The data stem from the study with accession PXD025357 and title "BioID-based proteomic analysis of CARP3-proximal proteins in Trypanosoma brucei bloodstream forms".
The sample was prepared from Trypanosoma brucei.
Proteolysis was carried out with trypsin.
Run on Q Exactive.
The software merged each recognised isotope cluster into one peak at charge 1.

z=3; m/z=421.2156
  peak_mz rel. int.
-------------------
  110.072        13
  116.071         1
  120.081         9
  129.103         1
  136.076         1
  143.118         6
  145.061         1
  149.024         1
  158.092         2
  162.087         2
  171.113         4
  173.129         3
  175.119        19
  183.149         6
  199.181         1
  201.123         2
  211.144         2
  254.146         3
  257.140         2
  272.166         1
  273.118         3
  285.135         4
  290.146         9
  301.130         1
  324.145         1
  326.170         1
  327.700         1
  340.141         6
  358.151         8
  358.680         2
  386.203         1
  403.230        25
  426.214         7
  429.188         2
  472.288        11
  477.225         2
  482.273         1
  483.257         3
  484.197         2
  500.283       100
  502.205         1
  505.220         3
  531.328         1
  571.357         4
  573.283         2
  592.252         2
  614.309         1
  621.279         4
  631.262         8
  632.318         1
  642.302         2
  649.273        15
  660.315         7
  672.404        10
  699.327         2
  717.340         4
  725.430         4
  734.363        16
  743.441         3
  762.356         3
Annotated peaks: 175.119 [y1 +R]; 290.146 [y2 +D]; 403.230 [y3 +L]; 500.283 [y4 +P]; 358.151 [b3 +GYH]; 505.220 [b4 +F]; 592.252 [b5 +S]; 649.273 [b6 +G]; 762.356 [b7 +I]; 158.092 [y1-NH3]; 273.118 [y2-NH3]; 386.203 [y3-NH3]; 482.273 [y4-H2O]; 483.257 [y4-NH3]; 340.141 [b3-H2O]; 631.262 [b6-H2O]; 477.225 [a4]; 621.279 [a6]; 734.363 [a7]; 143.118 [GI-CO internal]; 145.061 [SG internal]; 171.113 [GI internal]; 183.149 [IP-CO internal]; 211.144 [IP internal]; 257.140 [HF-CO internal]; 285.135 [HF internal]; 301.130 [YH internal]; 326.170 [PLD internal]; 429.188 [HFSG internal]; 110.072 [imm. H]; 120.081 [imm. F]; 136.076 [imm. Y]
Leading candidate: GYHFSGIPLDR, very high, 99%
Error: -0.1 ppm
Cleavages seen: 8 of 10
Source protein: Acetyl-CoA carboxylase, putative (Tb08.10K10.720, Q57YR7)
Observed mass: 1260.625 Da
Residues the ladder does not order: G1-H3